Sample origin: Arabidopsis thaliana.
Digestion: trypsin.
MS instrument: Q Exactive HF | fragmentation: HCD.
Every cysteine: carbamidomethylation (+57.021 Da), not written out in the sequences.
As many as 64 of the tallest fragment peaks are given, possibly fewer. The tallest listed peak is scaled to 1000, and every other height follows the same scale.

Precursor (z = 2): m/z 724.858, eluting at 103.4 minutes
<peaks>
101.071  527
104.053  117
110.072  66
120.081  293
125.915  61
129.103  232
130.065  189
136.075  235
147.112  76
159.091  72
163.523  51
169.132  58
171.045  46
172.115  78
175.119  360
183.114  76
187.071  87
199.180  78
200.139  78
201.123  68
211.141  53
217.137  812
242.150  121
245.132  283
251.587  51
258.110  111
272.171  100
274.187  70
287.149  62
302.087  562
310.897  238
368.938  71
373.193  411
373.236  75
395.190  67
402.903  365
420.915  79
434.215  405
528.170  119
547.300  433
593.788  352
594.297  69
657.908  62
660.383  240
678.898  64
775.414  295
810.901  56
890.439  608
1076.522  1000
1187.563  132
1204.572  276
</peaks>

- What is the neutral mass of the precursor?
  1447.701 Da [(m/z − 1.00728) × 2].

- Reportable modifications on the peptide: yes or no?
  No, there is none to report.

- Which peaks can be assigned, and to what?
  175.119,y1
274.187,y2
434.215,y3
547.300,y4
660.383,y5
775.414,y6
890.439,y7
1076.522,y8
1204.572,y9
245.132,b2
373.193,b3
1187.563,y9-NH3
593.788,y9-H2O^2
217.137,a2
242.150,internal LQ
101.071,immonium Q
104.053,immonium M
159.091,immonium W

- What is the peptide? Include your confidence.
  * MLQWDDIICVR, probability 0.99

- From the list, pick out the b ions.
  b2 and b3.

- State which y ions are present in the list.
  y1, y2, y3, y4, y5, y6, y7, y8 and y9.

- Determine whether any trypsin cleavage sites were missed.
  No site was missed.